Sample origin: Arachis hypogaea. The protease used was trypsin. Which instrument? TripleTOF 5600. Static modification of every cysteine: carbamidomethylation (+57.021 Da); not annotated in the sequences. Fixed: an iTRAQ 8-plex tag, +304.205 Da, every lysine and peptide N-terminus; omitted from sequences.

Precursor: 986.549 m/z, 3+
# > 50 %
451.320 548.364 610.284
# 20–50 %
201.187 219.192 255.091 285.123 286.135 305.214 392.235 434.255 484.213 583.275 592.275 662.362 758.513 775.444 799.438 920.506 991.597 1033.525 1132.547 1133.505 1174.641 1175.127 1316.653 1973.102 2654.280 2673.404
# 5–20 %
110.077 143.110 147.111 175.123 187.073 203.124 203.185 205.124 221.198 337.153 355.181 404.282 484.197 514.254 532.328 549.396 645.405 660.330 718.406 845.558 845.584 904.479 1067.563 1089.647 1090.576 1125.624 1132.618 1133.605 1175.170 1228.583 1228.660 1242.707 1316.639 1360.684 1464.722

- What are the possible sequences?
  1. EVEIEEVIDVKEEVVPLDHE (confidence 0.99)

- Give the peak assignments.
  y2 285.12
tag ion 305.21
y6++ 355.18
b1 434.26
y5-H2O 592.28
y5 610.28
b3 662.36
b4 775.44
y11++ 799.44
b5 904.48
b6 1033.53
b7 1132.62
b15++ 1174.64

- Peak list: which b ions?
  b1, b3, b4, b5, b6, b7 and b15.

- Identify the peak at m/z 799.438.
  m/z: 799.438 | Ion: y11++ | Description: the last 11 residues (VKEEVVPLDHE), charge 2+

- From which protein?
  Eukaryotic translation initiation factor 3 subunit B (Ahy_B10g104643, A0A444X619), residues 698 to 717 (other genes whose proteins hold it: 1).

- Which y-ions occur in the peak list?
  y2, y5, y6 and y11.